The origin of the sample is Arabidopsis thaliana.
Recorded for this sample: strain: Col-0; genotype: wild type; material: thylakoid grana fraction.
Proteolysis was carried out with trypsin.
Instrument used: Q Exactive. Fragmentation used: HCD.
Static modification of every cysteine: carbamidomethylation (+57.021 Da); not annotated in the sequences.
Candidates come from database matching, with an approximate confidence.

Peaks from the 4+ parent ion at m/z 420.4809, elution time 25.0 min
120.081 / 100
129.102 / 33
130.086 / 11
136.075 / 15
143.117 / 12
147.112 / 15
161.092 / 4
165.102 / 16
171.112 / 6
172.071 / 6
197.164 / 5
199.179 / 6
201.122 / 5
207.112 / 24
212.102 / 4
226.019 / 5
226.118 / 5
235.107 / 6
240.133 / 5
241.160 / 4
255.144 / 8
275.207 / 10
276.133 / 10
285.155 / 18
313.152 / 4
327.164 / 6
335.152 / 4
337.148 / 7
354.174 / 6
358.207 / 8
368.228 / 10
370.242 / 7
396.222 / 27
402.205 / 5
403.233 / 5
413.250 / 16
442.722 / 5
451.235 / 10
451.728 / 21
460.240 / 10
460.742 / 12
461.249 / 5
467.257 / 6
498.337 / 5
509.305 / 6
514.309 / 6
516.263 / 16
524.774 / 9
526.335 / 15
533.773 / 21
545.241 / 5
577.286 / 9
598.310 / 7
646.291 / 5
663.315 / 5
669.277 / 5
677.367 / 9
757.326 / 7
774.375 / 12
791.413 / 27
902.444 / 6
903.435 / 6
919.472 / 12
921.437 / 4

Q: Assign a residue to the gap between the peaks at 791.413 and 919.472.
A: The match is glutamine (Q): gap 128.059, residue mass 128.059.

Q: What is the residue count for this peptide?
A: 14 residues in total.

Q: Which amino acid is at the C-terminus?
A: Lysine (K)

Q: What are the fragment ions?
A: 120.081 is imm. F | 129.102 is y1-H2O | 130.086 is y1-NH3 | 136.075 is imm. Y | 143.117 is int IG-CO | 147.112 is y1 | 171.112 is int IG | 172.071 is int GN | 201.122 is int LS | 207.112 is int SF-CO | 212.102 is int PN | 235.107 is int SF | 276.133 is int FQ | 285.155 is int IGN | 358.207 is y3 | 396.222 is b4-NH3 | 413.250 is b4 | 451.728 is y7-NH3++ | 460.240 is y7++ | 460.742 is y7++ M+1 | 498.337 is a5 | 509.305 is b5-NH3 | 514.309 is y4 | 526.335 is b5 | 533.773 is y8++ | 577.286 is y9++ | 677.367 is y5 | 791.413 is y6 | 902.444 is y7-NH3 | 919.472 is y7

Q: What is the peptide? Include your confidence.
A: KIGNLSFQNYRPNK
Conf.: 0.99
Next best: none in contention

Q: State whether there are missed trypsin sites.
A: Missed cleavage count: 1; located after K1.

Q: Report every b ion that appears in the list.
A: b4 and b5.